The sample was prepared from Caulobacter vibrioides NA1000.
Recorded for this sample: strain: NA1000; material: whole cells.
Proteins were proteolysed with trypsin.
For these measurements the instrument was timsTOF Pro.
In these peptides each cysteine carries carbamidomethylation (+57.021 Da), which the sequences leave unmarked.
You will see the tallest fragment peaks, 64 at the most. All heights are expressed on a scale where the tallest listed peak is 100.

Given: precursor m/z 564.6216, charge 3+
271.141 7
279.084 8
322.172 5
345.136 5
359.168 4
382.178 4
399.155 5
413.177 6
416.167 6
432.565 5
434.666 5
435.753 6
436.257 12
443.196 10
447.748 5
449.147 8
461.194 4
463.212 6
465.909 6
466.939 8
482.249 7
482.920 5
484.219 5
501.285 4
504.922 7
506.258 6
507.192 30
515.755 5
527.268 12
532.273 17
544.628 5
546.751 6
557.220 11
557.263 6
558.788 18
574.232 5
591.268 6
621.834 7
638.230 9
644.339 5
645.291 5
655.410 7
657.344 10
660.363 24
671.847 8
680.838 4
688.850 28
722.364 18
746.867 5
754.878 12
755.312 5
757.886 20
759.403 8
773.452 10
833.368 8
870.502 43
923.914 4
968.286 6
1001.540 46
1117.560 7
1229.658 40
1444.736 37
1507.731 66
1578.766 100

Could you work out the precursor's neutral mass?
The neutral mass is 1690.843 Da, from (m/z − 1.00728) × 3.

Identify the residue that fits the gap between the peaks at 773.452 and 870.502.
They sit 97.050 apart, and that matches proline (P) (residue mass 97.053).

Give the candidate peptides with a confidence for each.
IAMM[Oxidation]LDMPLKDIER - 0.98

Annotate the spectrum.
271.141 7 ?
279.084 8 int(MM[Oxidation])
322.172 5 y5-NH3++
345.136 5 ?
359.168 4 ?
382.178 4 ?
399.155 5 ?
413.177 6 ?
416.167 6 ?
432.565 5 ?
434.666 5 ?
435.753 6 y7++
436.257 12 ?
443.196 10 ?
447.748 5 ?
449.147 8 ?
461.194 4 ?
463.212 6 ?
465.909 6 ?
466.939 8 ?
482.249 7 ?
482.920 5 ?
484.219 5 ?
501.285 4 ?
504.922 7 ?
506.258 6 ?
507.192 30 int(MM[Oxidation]LD)
515.755 5 ?
527.268 12 ?
532.273 17 y4
544.628 5 ?
546.751 6 ?
557.220 11 ?
557.263 6 ?
558.788 18 y9++
574.232 5 ?
591.268 6 ?
621.834 7 ?
638.230 9 ?
644.339 5 ?
645.291 5 ?
655.410 7 ?
657.344 10 ?
660.363 24 y5
671.847 8 ?
680.838 4 ?
688.850 28 y11++
722.364 18 ?
746.867 5 ?
754.878 12 ?
755.312 5 ?
757.886 20 ?
759.403 8 ?
773.452 10 y6
833.368 8 ?
870.502 43 y7
923.914 4 ?
968.286 6 ?
1001.540 46 y8
1117.560 7 ?
1229.658 40 y10
1444.736 37 ?
1507.731 66 y12
1578.766 100 y13

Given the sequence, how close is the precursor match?
Theory gives m/z 564.6225; the error is then -1.6 ppm.